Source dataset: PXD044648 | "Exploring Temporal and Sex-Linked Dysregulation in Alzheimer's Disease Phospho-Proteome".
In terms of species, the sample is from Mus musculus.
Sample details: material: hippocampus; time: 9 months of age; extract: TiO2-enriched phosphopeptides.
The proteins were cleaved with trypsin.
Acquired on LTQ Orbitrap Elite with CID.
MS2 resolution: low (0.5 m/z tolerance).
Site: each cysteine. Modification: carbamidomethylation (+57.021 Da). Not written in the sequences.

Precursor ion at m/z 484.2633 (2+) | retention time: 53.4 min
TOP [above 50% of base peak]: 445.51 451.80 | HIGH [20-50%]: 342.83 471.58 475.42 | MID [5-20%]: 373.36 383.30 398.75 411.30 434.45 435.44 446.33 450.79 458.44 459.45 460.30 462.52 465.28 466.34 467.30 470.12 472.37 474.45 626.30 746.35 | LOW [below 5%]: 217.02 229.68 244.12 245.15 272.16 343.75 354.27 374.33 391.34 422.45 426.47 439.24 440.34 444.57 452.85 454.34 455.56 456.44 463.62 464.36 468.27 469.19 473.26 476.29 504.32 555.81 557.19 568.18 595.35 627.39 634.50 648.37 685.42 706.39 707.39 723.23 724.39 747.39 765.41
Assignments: 244.12 y2, 373.36 y3, 454.34 y4-H2O, 475.42 prec-H2O++, 595.35 b6, 626.30 y6, 627.39 y6 iso1
Sequence: FPPGPVEPK - strong
Modified residues: none
Molecular formula: C47H70N10O12
Precursor error: -5.6 ppm
Intensity explained: 10%
Backbone bonds with an ion: 3 of 8
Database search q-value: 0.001
Precursor neutral mass: 966.512 Da
Order not fixed by the main ion series: F1-P3, G4-V6, P8-K9